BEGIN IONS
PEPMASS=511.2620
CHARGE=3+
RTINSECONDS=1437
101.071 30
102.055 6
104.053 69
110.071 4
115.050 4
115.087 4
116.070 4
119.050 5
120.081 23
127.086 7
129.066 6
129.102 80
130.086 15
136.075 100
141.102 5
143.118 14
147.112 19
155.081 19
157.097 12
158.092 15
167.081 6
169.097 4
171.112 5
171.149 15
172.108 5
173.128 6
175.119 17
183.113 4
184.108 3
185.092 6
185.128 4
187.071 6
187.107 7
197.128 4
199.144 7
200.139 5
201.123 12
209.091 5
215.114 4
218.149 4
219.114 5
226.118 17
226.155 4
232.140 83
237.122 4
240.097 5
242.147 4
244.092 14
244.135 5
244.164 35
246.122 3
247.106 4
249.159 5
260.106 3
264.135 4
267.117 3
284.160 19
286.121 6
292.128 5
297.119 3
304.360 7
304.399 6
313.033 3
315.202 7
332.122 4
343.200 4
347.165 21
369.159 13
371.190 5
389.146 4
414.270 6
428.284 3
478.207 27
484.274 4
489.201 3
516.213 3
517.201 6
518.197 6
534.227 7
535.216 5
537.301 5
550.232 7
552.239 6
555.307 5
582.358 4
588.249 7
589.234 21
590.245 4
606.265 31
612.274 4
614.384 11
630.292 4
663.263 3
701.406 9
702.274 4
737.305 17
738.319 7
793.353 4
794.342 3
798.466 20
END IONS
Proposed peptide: QYGGEQAPSSVLAPK 0.99
Calculated monoisotopic mass: 1530.7678 Da; Precursor mass error: -2.4 ppm; Matched intensity: 35%; Bond coverage: 10 of 14; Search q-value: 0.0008; Neutral mass: 1530.764 Da
Fragment annotation:
mz,ion
101.071,a1
102.055,imm(E)
129.102,y1-H2O
130.086,y1-NH3
136.075,imm(Y)
147.112,y1
226.155,y2-H2O
244.092,internal-GGE
244.164,y2
264.135,a2
292.128,b2
315.202,y3
332.122,b3-NH3
371.190,internal-PSSV
389.146,b4-NH3
428.284,y4
484.274,internal-PSSVL
517.201,b5-H2O
535.216,b5
555.307,internal-PSSVLA
614.384,y6
663.263,b6
701.406,y7
798.466,y8

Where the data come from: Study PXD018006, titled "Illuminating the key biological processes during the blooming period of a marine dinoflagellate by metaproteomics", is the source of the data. Sample origin: Prorocentrum donghaiense. Experimental condition: material: cells (field phytoplankton); setting: coastal sea, dinoflagellate bloom area; extract: tryptic peptides, high-pH reversed-phase fraction. Protein digestion was performed with trypsin. The peptide ions were fragmented by HCD; the mass spectrometer was Q Exactive HF.